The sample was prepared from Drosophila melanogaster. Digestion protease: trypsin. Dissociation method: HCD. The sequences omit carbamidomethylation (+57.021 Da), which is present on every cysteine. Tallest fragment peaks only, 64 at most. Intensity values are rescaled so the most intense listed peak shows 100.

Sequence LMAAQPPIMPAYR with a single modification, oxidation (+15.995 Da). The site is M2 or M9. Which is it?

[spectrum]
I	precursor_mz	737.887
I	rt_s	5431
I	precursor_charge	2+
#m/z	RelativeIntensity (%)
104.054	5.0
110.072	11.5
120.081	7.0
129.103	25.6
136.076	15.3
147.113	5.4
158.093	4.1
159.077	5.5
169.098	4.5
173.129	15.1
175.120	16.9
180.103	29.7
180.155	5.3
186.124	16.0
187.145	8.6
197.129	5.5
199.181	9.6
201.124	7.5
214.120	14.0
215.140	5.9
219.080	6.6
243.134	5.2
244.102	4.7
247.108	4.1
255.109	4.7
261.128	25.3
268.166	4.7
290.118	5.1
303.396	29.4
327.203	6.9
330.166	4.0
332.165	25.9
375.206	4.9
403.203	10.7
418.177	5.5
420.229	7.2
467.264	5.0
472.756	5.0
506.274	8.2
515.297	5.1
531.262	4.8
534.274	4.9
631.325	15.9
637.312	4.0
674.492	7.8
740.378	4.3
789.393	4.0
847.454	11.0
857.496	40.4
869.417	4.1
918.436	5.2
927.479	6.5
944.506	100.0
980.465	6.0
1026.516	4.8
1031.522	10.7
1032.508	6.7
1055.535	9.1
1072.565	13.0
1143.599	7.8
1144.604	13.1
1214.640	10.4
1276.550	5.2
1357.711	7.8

Site: M2. Peptide: LM[Oxidation]AAQPPIMPAYR. b_2 at 261.128, b_3 at 332.165 and y_8 at 944.506 can be explained by M2 but not by M9.

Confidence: high, 99%
What each peak is: y_1 (175.120) | y_4 (506.274) | y_5 (637.312) | y_7 (847.454) | y_8 (944.506) | y_8^2 (472.756) | y_9 (1072.565) | y_10 (1143.599) | y_11 (1214.640) | b_2 (261.128) | b_3 (332.165) | b_4 (403.203) | b_5 (531.262) | y_1-NH3 (158.093) | y_8-NH3 (927.479) | y_9-NH3 (1055.535) | b_2-CH4SO (197.129) | b_3-CH4SO (268.166) | b_5-CH4SO (467.264) | a_4 (375.206) | PA internal (169.098) | M[Oxidation]A internal (219.080) | M[Oxidation]AA internal (290.118) | M[Oxidation]AAQ internal (418.177) | M immonium (104.054) | Y immonium (136.076)